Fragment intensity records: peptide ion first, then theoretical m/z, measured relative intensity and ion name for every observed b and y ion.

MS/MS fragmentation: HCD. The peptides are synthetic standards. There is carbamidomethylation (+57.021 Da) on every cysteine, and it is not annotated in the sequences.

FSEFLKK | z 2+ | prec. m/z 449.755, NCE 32
[751.4349, 100] y6;
[664.4028, 42] y5;
[364.1503, 41] b3;
[275.2078, 34] y2;
[535.3602, 29] y4;
[235.1077, 21] b2;
[147.1128, 17] y1;
[388.2918, 15] y3;
[376.2211, 11] y6^2;
[511.2187, 4] b4

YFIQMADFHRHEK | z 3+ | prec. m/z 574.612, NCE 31
[706.3486, 100] y11^2;
[649.8066, 34] y10^2;
[311.1390, 29] b2;
[585.7773, 28] y9^2;
[779.8828, 28] y12^2;
[520.2570, 9] y8^2;
[427.2250, 8] y6^2;
[853.4427, 7] y6;
[1170.5472, 7] y9;
[577.2604, 6] b9^2;
[1039.5068, 6] y8;
[569.3154, 5] y4;
[413.2143, 4] y3;
[968.4697, 4] y7;
[147.1128, 3] y1;
[276.1554, 2] y2;
[424.2231, 2] b3;
[484.7385, 2] y7^2;
[552.2817, 1] b4;
[1153.5135, 1] b9

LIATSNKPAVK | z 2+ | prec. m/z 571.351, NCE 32
[915.5258, 100] y9;
[227.1754, 54] b2;
[458.2665, 44] y9^2;
[844.4887, 32] y8;
[414.2711, 30] y4;
[743.4410, 23] y7;
[514.8086, 19] y10^2;
[147.1128, 15] y1;
[422.7480, 15] y8^2;
[298.2125, 11] b3;
[656.4090, 8] y6;
[246.1812, 5] y2;
[372.2242, 5] y7^2;
[542.3661, 4] y5;
[1028.6099, 4] y10;
[896.5200, 3] b9;
[995.5884, 3] b10;
[399.2602, 2] b4;
[317.2183, 1] y3